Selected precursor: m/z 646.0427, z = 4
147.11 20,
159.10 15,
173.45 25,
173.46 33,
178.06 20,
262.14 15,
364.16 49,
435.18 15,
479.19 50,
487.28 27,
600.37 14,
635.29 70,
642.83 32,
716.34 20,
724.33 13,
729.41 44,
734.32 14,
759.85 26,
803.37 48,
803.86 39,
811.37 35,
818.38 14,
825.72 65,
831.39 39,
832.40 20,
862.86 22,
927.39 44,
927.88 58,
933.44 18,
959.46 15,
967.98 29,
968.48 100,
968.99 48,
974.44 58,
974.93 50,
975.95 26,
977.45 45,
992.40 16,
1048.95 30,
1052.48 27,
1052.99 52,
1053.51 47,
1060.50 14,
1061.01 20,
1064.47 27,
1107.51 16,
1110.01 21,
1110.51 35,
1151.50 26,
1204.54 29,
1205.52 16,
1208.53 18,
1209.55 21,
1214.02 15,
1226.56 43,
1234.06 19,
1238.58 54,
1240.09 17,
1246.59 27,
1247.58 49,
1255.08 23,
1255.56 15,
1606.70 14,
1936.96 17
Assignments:
ion	m/z
y1	147.11
z2	262.14
z4	487.28
z5	600.37
z6	729.41
z12²⁺	716.34
z13²⁺	759.85
z14²⁺	803.37
z17²⁺	974.44
z18²⁺	1052.48
z19²⁺	1110.01
c1	178.06
c3	364.16
c4	479.19
c5	635.29
c8	977.45
c9	1064.47
c10	1151.50
c11	1208.53
c13²⁺	734.32
c15²⁺	862.86
c16²⁺	927.39
c21²⁺	1226.56
z18²⁺ M+1	1052.99
z19²⁺ M+1	1110.51
Best hit: C(cam)VSDRQVDSSGC(cam)VC(cam)PEELKPMK
Posterior probability: 0.99
Formula: C103H173N31O38S4 | Cleavages seen: 15 of 21 | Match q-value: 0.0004

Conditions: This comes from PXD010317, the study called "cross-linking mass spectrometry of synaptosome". This one is from Mus musculus. Proteolytic enzyme: trypsin. The mass spectrometer used was LTQ Orbitrap Elite, with ETD as the fragmentation method.